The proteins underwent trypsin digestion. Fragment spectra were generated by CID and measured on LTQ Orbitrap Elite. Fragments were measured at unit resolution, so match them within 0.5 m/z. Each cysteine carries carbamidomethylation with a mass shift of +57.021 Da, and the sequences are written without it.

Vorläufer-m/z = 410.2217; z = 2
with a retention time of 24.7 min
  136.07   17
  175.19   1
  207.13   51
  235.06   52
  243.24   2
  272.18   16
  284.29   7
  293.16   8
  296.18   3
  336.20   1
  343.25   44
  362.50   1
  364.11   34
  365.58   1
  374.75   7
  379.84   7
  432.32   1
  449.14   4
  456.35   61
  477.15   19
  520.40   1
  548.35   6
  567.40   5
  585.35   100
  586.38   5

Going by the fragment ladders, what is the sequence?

From precursor m/z 410.2217 and charge 2+, the neutral mass comes to 818.429 Da.

The y ions, taken from the C-terminus, build up from water plus a proton (19.018):
y1 175.19: +156.17 = R
y2 272.18: +96.99 = P
y3 343.25: +71.07 = A
y4 456.35: +113.10 = L/I
y5 585.35: +129.00 = E
What is left from the last y ion to MH+: 234.09 = perhaps A + Y, or F + S, or H + P, or M(+15.99) + S (order unknown)

With a proton (1.007) as the starting point, the b ladder from the N-terminus reads:
b2 235.06: +234.05 = perhaps A + Y, or F + S, or H + P, or M(+15.99) + S (order unknown)
b3 364.11: +129.05 = E
b4 477.15: +113.04 = L/I
b5 548.35: +71.20 = A
What is left from the last b ion to MH+ less water: 253.08 = perhaps P + R (order unknown)

Result: [gap 234.05]ELAPR, incomplete where a mass is shown. Leu and Ile weigh the same, so both are written L.

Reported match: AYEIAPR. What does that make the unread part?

234.05 Da is AY, whose residues add up to 234.100.
The peptide's calculated mass is 818.429 Da.

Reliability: 0.99
Fragment ions:
y_5 585.35
y_4 456.35
b_2 235.06
a_2 207.13
y_3 343.25
b_3 364.11
b_4 477.15
imm(Y) 136.07
y_2 272.18
y_5++ 293.16
y_6++ 374.75
y_5-H2O++ 284.29
b_5 548.35
y_5 13C 586.38
y_5-H2O 567.40
a_4 449.14
y_1 175.19